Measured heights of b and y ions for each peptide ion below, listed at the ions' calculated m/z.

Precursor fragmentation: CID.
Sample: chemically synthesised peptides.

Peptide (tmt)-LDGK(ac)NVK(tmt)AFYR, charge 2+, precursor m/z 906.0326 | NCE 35
338.182/10 <y(2)>
343.254/40 <b(1)>
449.763/10 <b(6)^2>
457.276/20 <y(5)^2>
458.281/270 <b(2)>
485.251/20 <y(3)>
515.303/10 <b(3)>
556.288/40 <y(4)>
563.832/20 <y(7)^2>
628.392/30 <b(7)^2>
663.911/30 <b(8)^2>
677.396/1000 <y(9)^2>
685.408/40 <b(4)>
734.909/60 <y(10)^2>
737.445/80 <b(9)^2>
799.451/60 <b(5)>
818.977/110 <b(10)^2>
898.520/40 <b(6)>
913.546/80 <y(5)>
1012.614/40 <y(6)>
1126.657/60 <y(7)>
1255.777/40 <b(7)>
1296.763/20 <y(8)>
1326.815/20 <b(8)>
1353.784/330 <y(9)>
1468.811/80 <y(10)>
1473.883/20 <b(9)>
1636.946/60 <b(10)>

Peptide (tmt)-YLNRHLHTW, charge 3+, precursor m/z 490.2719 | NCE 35
205.097/110 <y(1)>
306.145/360 <y(2)>
388.734/340 <b(4)^2>
393.234/20 <b(1)>
425.228/140 <y(6)^2>
443.204/110 <y(3)>
457.264/190 <b(5)^2>
482.249/10 <y(7)^2>
513.806/390 <b(6)^2>
538.791/30 <y(8)^2>
556.288/20 <y(4)>
582.335/1000 <b(7)^2>
620.361/40 <b(3)>
632.859/580 <b(8)^2>
693.347/20 <y(5)>
776.462/20 <b(4)>
1026.605/10 <b(6)>

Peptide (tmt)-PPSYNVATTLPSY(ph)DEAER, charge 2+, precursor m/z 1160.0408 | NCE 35
375.199/30 <y(3)>
504.241/240 <y(4)>
511.308/50 <b(3)>
619.268/50 <y(5)>
674.371/100 <b(4)>
788.414/220 <b(5)>
862.298/30 <y(6)>
887.482/330 <b(6)>
904.891/20 <y(15)^2>
948.407/70 <y(16)^2>
949.330/80 <y(7)>
958.520/350 <b(7)>
996.933/40 <y(17)^2>
1046.383/1000 <y(8)>
1059.567/220 <b(8)>
1160.615/50 <b(9)>
1260.514/170 <y(10)>
1273.699/590 <b(10)>
1361.562/170 <y(11)>
1370.752/20 <b(11)>
1432.599/190 <y(12)>
1457.784/20 <b(12)>
1531.668/80 <y(13)>
1645.711/70 <y(14)>
1808.774/20 <y(15)>
1815.840/120 <b(14)>
1895.806/30 <y(16)>
1944.883/50 <b(15)>
1992.859/60 <y(17)>

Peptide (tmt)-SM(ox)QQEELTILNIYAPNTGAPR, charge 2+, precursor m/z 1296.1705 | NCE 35
712.374/1000 <y(7)>
783.411/500 <y(8)>
946.474/750 <y(9)>
978.440/125 <b(6)>
1059.558/250 <y(10)>
1091.524/250 <b(7)>
1173.601/625 <y(11)>
1192.572/250 <b(8)>
1286.685/250 <y(12)>
1305.656/125 <b(9)>
1399.769/375 <y(13)>
1418.740/250 <b(10)>
1500.817/375 <y(14)>
1532.783/250 <b(11)>
1613.901/250 <y(15)>
1645.867/375 <b(12)>
1742.944/250 <y(16)>
1808.930/250 <b(13)>
1871.986/125 <y(17)>
1879.967/500 <b(14)>

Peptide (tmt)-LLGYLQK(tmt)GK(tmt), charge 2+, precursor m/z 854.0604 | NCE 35
343.254/500 <b(1)>
376.276/140 <y(1)>
433.297/330 <y(2)>
456.338/440 <b(2)>
513.360/370 <b(3)>
516.352/100 <y(5)^2>
597.884/120 <y(6)^2>
626.395/290 <y(7)^2>
637.915/130 <b(7)^2>
666.426/160 <b(8)^2>
676.423/620 <b(4)>
682.937/750 <y(8)^2>
789.507/450 <b(5)>
790.555/730 <y(3)>
917.566/410 <b(6)>
918.614/670 <y(4)>
1031.698/590 <y(5)>
1194.761/320 <y(6)>
1251.782/1000 <y(7)>
1274.824/350 <b(7)>
1331.845/120 <b(8)>
1364.867/670 <y(8)>

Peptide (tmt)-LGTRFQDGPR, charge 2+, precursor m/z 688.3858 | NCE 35
329.193/630 <y(3)>
444.220/20 <y(4)>
488.752/20 <y(8)^2>
524.293/90 <b(7)^2>
601.330/40 <b(9)^2>
657.424/170 <b(4)>
719.347/20 <y(6)>
1047.578/1000 <b(7)>
1201.653/20 <b(9)>

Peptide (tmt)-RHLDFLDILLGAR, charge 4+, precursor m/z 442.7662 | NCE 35
208.634/60 <y(4)^2>
246.156/10 <y(2)>
265.176/50 <y(5)^2>
303.178/370 <y(3)>
376.224/10 <b(4)^2>
413.906/30 <b(8)^3>
416.262/310 <y(4)>
451.601/250 <b(9)^3>
489.296/530 <b(10)^3>
508.303/20 <b(11)^3>
509.308/30 <y(9)^2>
529.346/40 <y(5)>
563.814/180 <b(7)^2>
620.356/1000 <b(8)^2>
676.898/810 <b(9)^2>